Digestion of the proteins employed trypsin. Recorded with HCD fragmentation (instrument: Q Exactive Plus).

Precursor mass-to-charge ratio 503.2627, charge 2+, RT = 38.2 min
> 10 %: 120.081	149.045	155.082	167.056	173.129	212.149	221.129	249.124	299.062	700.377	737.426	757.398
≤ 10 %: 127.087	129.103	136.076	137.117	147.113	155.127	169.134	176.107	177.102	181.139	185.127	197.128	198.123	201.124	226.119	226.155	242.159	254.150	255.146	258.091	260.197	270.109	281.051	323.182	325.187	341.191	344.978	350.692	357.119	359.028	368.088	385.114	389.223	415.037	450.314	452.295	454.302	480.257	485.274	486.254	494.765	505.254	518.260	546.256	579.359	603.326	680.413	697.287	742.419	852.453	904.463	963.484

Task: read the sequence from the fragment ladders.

The precursor appears at m/z 503.2627 with charge 2+; its neutral mass is 1004.511 Da.

y series, read from the C-terminus, beginning at water plus a proton (19.018):
y1 155.127: +136.109 = K(+8.01)
y2 212.149: +57.022 = G
y3 341.191: +129.042 = E
y5 603.326: +262.135 = a gap that could be V + Y
y6 700.377: +97.051 = P
y7 757.398: +57.021 = G
y8 904.463: +147.065 = F
From the last y ion to the whole peptide (MH+): 101.06 = T

Putting the steps together: TFGP(262.135 Da)EGK(+8.01). This is not a full sequence.

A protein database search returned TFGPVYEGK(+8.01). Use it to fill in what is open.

262.135 = VY (calculated 262.132)
Peptide mass: 1004.506 Da (calculated).

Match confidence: 0.99
Identified fragments: 120.081: immonium F, 127.087: int. GP-CO, 136.076: immonium Y, 137.117: y1-H2O, 155.082: int. GP, 155.127: y1, 169.134: int. PV-CO, 197.128: int. PV, 212.149: y2, 221.129: a2, 249.124: b2, 254.150: int. GPV, 323.182: y3-H2O, 341.191: y3, 350.692: y6²⁺, 546.256: int. PVYEG, 603.326: y5, 700.377: y6, 757.398: y7, 904.463: y8